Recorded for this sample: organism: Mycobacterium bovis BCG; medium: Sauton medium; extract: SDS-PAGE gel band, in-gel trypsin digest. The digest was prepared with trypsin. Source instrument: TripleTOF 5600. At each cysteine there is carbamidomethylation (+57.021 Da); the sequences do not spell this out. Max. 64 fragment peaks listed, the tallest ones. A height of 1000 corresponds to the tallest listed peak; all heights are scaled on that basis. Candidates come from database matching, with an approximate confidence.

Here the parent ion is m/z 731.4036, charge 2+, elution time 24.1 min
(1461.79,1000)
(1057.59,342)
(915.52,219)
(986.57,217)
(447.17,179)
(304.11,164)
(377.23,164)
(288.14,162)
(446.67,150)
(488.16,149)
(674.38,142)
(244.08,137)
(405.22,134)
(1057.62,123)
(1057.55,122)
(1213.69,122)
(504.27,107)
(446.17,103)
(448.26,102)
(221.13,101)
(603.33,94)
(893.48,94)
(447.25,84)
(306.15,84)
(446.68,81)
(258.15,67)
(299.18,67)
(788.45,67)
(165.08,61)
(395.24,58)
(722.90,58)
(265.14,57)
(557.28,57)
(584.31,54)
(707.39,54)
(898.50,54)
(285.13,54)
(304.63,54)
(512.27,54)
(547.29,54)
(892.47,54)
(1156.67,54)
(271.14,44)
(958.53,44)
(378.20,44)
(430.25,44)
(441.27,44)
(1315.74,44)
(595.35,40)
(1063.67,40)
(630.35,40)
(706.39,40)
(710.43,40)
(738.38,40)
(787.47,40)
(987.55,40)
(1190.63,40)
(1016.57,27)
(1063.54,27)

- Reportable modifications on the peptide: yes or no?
  No.

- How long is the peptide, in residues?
  14 amino acid residues.

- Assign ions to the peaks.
  221.13 [a2]; 258.15 [y2-H2O]; 288.14 [b3-H2O]; 306.15 [b3]; 405.22 [b4]; 504.27 [y4]; 547.29 [b6]; 603.33 [y5]; 674.38 [y6]; 722.90 [precursor-NH3^2]; 787.47 [y7]; 898.50 [y8-NH3]; 915.52 [y8]; 958.53 [b10]; 986.57 [y9]; 1057.59 [y10]; 1156.67 [y11]; 1213.69 [y12]

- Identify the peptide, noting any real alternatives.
  FTGVAAQLAVEVEK
Estimated probability: 99%
Close rivals: n/a

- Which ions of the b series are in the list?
  b3, b4, b6 and b10.

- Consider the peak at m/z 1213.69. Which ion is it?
  It is y12 at m/z 1213.69: the last 12 residues (GVAAQLAVEVEK), charge 1+.

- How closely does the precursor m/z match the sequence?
  Calculation gives m/z 731.4010, hence an error of +3.5 ppm.